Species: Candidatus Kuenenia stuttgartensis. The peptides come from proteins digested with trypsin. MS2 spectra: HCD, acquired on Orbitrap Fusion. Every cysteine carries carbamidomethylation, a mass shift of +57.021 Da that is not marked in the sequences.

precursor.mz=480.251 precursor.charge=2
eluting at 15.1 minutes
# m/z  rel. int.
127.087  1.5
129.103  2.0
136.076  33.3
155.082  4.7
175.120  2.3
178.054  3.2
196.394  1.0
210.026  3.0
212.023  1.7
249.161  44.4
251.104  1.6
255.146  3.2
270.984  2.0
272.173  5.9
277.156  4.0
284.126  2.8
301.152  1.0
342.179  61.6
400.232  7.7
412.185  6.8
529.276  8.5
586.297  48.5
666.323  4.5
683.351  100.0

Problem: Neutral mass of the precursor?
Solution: Neutral mass = 2 × (m/z − 1.00728) = 958.487 Da.

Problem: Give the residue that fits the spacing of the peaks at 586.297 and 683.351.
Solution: The residue mass of proline (P) is 97.053, which matches the gap of 97.054.

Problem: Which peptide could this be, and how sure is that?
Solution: YIPGEQPR
Reliability: secure

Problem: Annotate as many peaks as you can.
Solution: y1 (175.120) | y2 (272.173) | y3 (400.232) | y4 (529.276) | y5 (586.297) | y6 (683.351) | y6^2+ (342.179) | b2 (277.156) | y2-NH3 (255.146) | y6-NH3 (666.323) | a2 (249.161) | int PG-CO (127.087) | int PG (155.082) | int PGE (284.126) | int PGEQ (412.185) | Y immonium (136.076)